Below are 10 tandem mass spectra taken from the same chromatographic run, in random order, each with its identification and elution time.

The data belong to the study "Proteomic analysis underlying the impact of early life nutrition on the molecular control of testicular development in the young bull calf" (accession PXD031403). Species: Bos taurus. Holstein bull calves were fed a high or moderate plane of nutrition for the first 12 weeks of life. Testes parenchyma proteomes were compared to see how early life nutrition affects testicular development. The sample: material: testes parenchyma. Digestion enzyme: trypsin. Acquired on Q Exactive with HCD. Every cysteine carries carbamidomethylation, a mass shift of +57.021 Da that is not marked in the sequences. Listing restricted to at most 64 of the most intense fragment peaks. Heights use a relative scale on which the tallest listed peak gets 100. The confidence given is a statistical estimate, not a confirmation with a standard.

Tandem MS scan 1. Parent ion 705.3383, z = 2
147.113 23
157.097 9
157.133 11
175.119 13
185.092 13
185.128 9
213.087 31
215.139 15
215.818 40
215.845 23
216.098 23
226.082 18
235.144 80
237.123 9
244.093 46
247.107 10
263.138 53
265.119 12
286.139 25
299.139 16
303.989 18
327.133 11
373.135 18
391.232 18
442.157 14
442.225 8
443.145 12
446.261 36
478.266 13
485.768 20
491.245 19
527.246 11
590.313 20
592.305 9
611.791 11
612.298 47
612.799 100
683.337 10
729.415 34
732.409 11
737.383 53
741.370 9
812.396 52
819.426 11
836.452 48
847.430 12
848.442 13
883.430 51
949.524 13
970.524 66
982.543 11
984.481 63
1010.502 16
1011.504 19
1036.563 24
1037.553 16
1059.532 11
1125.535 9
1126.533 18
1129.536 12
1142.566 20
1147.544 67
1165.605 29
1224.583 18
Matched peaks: a2 at 235.144, y10 at 1147.544, y9 at 984.481, b2 at 263.138, y7 at 812.396, y8 at 883.430, y1 at 147.113, y3 at 391.232, y4 at 478.266, y10-H2O at 1129.536, b4 at 527.246, y5 at 592.305, y8^2 at 442.225
ID: VYYTAGYNSPFK, very high
RT (min): 60.0

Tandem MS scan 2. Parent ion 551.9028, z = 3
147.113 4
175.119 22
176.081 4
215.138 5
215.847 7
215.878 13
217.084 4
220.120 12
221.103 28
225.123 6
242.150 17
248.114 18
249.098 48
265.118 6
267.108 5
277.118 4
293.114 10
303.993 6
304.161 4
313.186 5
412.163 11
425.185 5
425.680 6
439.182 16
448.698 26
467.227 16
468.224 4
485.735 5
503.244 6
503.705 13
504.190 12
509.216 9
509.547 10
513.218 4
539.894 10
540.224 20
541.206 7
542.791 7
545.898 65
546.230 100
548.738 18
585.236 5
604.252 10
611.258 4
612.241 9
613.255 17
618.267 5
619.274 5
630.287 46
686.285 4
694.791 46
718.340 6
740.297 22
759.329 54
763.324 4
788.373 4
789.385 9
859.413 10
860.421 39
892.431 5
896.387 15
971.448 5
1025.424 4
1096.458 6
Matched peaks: p-NH3^3 at 546.230, p-H2O^3 at 545.898, y5 at 759.329, b2-NH3 at 249.098, y4 at 630.287, y10^2 at 694.791, y6^2 at 448.698, b11^2 at 740.297, y1 at 175.119, b4-H2O at 540.224, b2-H2O at 248.114, y8^2 at 548.738, y9^2 at 613.255, b7-H2O^2 at 439.182, y3 at 467.227, y6 at 896.387, b8-H2O^2 at 503.705, b8-NH3^2 at 504.190, b3-NH3 at 412.163, y11^3+i at 509.547, internal YE at 293.114, y9-H2O^2 at 604.252, b5-NH3 at 612.241, y11^3 at 509.216, b4-NH3 at 541.206, internal YE-CO at 265.118, y8 at 1096.458, internal EH at 267.108, b9-H2O^2 at 585.236, y7 at 1025.424, y11^2 at 763.324, y7^2 at 513.218, y10-NH3^2 at 686.285, y2 at 304.161, b5-H2O at 611.258
ID: QHYEAEHEYYER, very high
Probably mixed in: LQAAVDGPSDK, 2+, precursor 550.78. Ions: y1 at 147.113, b2 at 242.150, b3 at 313.186, y5 at 503.244, y8 at 788.373, y9 at 859.413
RT (min): 25.0

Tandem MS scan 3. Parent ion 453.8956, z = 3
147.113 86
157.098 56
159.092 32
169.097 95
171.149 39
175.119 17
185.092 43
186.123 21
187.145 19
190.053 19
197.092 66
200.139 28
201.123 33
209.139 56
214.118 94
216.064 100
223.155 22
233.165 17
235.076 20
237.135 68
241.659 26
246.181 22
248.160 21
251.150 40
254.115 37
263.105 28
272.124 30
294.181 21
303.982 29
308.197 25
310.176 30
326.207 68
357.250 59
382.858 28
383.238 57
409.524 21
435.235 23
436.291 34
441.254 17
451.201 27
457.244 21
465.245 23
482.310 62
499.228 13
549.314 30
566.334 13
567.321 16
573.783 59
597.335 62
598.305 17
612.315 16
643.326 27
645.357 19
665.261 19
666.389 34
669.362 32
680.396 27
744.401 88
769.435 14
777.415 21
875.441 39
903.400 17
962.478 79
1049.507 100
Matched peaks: y9 at 1049.507, b2 at 214.118, y6 at 744.401, y1 at 147.113, y8 at 962.478, b2-NH3 at 197.092, y5 at 597.335, y4 at 482.310, y10^2 at 573.783, y3 at 383.238, y7 at 875.441, internal PSS-H2O at 254.115, internal PSS at 272.124, y10^3 at 382.858, y4^2 at 241.659, y2 at 246.181, a2 at 186.123, internal PSSMFD at 665.261, internal FDVH at 499.228
ID: VNPSSMFDVHVK, very high
RT (min): 62.8

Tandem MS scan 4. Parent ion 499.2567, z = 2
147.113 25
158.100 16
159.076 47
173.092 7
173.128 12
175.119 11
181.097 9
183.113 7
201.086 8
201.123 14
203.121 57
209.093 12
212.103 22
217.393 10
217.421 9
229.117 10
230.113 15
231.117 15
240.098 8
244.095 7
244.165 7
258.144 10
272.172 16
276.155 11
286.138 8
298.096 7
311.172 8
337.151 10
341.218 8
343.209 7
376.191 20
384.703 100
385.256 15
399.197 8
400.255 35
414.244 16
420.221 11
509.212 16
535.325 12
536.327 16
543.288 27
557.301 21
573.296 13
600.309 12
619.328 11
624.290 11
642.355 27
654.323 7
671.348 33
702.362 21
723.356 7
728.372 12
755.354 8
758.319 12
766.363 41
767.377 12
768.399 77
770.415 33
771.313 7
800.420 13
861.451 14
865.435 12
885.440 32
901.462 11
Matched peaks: y7^2 at 384.703, y7 at 768.399, b2 at 159.076, y6 at 671.348, b3-H2O at 212.103, y5 at 557.301, y7-NH3^2 at 376.191, y2 at 272.172, b3 at 230.113, y3 at 385.256, y1 at 175.119, y8^2 at 420.221, internal GDL at 286.138, y6-NH3 at 654.323
ID: TGAPNGDLPR, very high
RT (min): 27.1

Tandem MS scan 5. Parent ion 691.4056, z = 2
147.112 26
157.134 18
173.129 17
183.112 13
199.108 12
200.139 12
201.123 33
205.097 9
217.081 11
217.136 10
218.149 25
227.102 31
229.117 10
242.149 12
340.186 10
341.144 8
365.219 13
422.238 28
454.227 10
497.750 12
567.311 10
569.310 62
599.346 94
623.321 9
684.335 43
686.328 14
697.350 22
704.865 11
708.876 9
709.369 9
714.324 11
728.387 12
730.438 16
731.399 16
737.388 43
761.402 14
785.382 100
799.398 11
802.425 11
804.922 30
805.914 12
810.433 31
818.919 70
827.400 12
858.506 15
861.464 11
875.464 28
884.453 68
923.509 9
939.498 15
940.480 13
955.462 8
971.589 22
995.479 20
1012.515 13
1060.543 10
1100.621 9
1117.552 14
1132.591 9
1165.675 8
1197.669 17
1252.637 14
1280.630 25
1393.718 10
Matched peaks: y11^2 at 599.346, y1 at 147.112, y9 at 971.589, a2 at 157.134, y11 at 1197.669, y7 at 730.438, y8 at 858.506, y10 at 1100.621
ID: ALPELQQALSALK, high / ALPELQQALSLAK, very low
Probably mixed in: DLKPENLLIDHQGYIQVTDFGFAK, 4+, precursor 691.11. Ions: y2 at 218.149, b2 at 229.117, y3 at 365.219, y4 at 422.238, y5 at 569.310, y6 at 684.335, b6 at 697.350, y7 at 785.382, b7 at 810.433, y8 at 884.453, y9 at 1012.515
RT (min): 97.5

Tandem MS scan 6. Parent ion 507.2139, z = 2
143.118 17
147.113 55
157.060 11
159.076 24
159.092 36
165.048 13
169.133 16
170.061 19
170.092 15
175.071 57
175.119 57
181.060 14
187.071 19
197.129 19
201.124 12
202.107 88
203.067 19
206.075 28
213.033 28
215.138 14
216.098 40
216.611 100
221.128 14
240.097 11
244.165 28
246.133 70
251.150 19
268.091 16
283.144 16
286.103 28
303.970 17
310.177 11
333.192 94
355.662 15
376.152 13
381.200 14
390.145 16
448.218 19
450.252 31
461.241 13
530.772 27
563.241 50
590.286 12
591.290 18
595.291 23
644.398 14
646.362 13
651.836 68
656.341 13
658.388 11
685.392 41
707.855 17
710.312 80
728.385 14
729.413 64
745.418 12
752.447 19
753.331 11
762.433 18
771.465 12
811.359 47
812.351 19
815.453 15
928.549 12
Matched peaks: y2 at 333.192, y5 at 710.312, a2 at 175.071, y1 at 147.113, y4 at 563.241, y6 at 811.359, imm(W) at 159.092, b3-H2O at 286.103, y3 at 448.218, b2 at 203.067, y5^2 at 355.662
ID: DSTFDDWK, very high
RT (min): 50.0

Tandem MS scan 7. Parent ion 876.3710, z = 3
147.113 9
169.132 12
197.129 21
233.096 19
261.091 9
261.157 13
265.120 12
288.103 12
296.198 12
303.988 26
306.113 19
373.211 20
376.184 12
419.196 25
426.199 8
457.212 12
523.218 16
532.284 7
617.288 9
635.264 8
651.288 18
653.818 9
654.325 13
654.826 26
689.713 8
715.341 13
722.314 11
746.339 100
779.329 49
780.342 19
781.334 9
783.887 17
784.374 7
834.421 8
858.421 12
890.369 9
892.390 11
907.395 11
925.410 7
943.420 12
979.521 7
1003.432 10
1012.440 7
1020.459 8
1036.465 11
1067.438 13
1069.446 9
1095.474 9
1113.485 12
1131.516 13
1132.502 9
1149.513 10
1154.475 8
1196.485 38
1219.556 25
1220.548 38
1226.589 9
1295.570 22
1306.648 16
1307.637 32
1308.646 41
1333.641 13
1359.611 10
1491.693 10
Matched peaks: y7 at 779.329, y5 at 651.288, y4 at 523.218, b10 at 1131.516, y9 at 1067.438, y7-CH4SO at 715.341, y2 at 261.157, b8 at 943.420, b10-H2O at 1113.485, a2 at 265.120, y3 at 376.184, y6 at 722.314, y8 at 907.395, y9-CH4SO at 1003.432, b12 at 1359.611, y8-NH3 at 890.369, b11-H2O at 1226.589, y1 at 147.113, y10 at 1154.475, b9-H2O at 1012.440, b8-H2O at 925.410
ID: EYPHSSLESTLDNSCQGAQM[+15.9949]DNK, very high
Probably mixed in: SSMLIAQQTDTSDPEK, 2+, precursor 875.91. Ions: b3 at 306.113, y3 at 373.211, b4 at 419.196, b5 at 532.284, y8 at 892.390
RT (min): 44.1

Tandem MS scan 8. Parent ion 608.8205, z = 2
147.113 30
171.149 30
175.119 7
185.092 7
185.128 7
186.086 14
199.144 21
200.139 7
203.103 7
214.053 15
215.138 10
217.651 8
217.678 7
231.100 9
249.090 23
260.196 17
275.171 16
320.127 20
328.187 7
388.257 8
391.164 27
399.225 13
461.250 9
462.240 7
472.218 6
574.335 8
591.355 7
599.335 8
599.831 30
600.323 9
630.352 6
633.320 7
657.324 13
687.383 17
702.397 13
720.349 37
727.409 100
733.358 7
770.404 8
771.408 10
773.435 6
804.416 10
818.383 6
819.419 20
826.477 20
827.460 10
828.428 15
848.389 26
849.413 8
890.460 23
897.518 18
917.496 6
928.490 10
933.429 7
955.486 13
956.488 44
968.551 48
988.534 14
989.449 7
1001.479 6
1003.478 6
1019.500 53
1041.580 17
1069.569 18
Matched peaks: y6 at 727.409, y9 at 968.551, b4 at 391.164, b2 at 249.090, b3 at 320.127, y7 at 826.477, y8 at 897.518, b2-CH4SO at 185.092, y1 at 175.119, internal DVI at 328.187, y5 at 630.352, b5-H2O at 472.218
ID: TM[+15.9949]AAVPQDVIR, very high
RT (min): 44.9

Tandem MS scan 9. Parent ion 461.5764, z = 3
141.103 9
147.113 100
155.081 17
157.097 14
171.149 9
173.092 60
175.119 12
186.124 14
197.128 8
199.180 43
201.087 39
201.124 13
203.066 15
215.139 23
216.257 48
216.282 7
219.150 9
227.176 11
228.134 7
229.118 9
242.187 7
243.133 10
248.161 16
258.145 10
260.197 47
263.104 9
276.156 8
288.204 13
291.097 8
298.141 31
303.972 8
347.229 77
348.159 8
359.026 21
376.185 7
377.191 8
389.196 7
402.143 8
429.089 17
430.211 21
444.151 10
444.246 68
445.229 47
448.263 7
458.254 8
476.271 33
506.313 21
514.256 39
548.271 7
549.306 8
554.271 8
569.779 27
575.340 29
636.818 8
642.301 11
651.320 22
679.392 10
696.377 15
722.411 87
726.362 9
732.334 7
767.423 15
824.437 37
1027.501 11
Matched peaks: y1 at 147.113, a2 at 199.180, y9^2 at 514.256, internal EPA at 298.141, y5 at 651.320, y7^2 at 430.211, b2 at 227.176, y9 at 1027.501, y2-H2O at 258.145, y2 at 276.156, internal PAHA at 377.191, y4 at 554.271
ID: ILEPAHAPFMEK, very high
RT (min): 57.2

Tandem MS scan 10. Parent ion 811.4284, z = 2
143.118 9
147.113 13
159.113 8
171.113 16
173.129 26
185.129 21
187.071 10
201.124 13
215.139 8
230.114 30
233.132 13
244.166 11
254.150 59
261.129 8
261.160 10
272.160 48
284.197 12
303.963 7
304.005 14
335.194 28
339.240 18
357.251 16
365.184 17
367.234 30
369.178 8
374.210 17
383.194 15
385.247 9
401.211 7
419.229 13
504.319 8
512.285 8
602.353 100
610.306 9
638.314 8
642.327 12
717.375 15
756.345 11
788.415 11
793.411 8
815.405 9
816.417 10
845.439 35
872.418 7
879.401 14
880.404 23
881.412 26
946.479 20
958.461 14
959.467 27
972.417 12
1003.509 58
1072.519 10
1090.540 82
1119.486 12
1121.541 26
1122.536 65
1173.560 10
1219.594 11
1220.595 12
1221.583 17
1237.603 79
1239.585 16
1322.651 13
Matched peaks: y6 at 602.353, y12 at 1090.540, y13 at 1237.603, b3-H2O at 254.150, y11 at 1003.509, b3 at 272.160, y9 at 845.439, internal TGA at 230.114, b4-H2O at 367.234, y3 at 335.194, internal SI-CO at 173.129, b2 at 185.129, y10 at 946.479, a4 at 357.251, internal AV at 171.113, y7 at 717.375, internal DPAV at 383.194, internal ASIF at 419.229, y1 at 147.113, internal SI at 201.124, y13-NH3 at 1220.595, y8 at 788.415, y13-H2O at 1219.594, a3 at 244.166, b9-H2O at 816.417, internal AD at 187.071, y12-H2O at 1072.519, internal IF at 261.160, internal AV-CO at 143.118, b4 at 385.247, y13-H2O^2 at 610.306
ID: LASIFSGTGADPAVSTK, very high
RT (min): 67.8